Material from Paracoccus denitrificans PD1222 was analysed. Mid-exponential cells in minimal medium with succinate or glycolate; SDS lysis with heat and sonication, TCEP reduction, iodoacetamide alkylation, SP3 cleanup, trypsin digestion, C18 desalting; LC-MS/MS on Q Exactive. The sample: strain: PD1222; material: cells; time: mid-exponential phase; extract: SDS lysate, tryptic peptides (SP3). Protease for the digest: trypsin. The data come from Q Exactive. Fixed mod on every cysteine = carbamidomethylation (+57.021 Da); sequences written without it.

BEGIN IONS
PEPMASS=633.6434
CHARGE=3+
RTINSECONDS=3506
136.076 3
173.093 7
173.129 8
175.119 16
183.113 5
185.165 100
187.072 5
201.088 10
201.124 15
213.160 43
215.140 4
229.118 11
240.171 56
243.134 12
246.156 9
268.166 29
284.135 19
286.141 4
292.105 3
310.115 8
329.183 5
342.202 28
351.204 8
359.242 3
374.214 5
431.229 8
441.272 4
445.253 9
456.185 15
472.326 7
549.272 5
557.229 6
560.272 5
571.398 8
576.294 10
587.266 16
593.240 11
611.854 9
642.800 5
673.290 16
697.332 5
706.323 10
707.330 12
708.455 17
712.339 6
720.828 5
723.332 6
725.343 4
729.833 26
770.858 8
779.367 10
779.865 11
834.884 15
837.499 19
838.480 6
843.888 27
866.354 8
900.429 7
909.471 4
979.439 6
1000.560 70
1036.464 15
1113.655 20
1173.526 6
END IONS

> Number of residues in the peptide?
18 residues long.

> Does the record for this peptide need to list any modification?
No reportable modification.

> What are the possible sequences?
{"VIEVLGDHGLCLHGDHGA": "99%"}

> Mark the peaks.
185.165 a2, 201.124 internal EV-CO, 213.160 b2, 215.140 internal IE-CO, 229.118 internal EV, 243.134 internal IE, 284.135 y3, 286.141 internal LGD, 310.115 internal GDH, 342.202 b3, 441.272 b4, 456.185 y5, 587.266 y11^2, 593.240 y6, 673.290 y13^2, 706.323 y7, 720.828 y14-H2O^2, 729.833 y14^2, 779.367 y15^2, 779.865 y15^2 isotope, 834.884 y16-H2O^2, 843.888 y16^2, 866.354 y8, 900.429 y17^2, 979.439 y9, 1036.464 y10, 1173.526 y11